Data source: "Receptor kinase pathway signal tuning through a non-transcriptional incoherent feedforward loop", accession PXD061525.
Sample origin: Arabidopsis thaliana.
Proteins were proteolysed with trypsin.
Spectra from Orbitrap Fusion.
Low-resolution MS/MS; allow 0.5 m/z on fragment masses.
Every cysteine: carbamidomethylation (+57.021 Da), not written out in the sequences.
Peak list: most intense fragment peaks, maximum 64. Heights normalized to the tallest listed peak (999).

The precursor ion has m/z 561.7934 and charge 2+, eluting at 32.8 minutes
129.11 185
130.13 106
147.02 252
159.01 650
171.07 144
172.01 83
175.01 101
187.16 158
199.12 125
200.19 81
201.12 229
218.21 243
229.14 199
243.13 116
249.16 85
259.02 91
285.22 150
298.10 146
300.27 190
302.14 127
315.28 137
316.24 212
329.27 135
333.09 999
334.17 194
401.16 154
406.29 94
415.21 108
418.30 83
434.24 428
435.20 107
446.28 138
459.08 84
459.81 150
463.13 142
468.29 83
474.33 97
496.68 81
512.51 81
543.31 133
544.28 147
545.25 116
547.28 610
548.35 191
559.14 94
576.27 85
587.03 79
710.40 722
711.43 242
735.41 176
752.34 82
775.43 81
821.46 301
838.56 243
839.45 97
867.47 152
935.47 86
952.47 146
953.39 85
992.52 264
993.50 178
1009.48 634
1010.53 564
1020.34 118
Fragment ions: y1 +K (147.02); y2 +A (218.21); y4 +SE (434.24); y5 +L (547.28); y6 +Y (710.40); y7 +Q (838.56); y8 +N (952.47); y9 +G (1009.48); b2 +LG (171.07); b3 +N (285.22); b5 +QY (576.27); y1-H2O (129.11); y2-NH3 (201.12); y7-NH3 (821.46); y8-NH3 (935.47); y9-NH3 (992.52); y4 13C (435.20); y5 13C (548.35); y6 13C (711.43); y7 13C (839.45); y8 13C (953.39); y9-NH3 13C (993.50)
Peptide candidates: {"LGNQYLSEAK": "very high, 99%"}
Elemental formula: C49H79N13O17; Bond coverage: 8 of 9; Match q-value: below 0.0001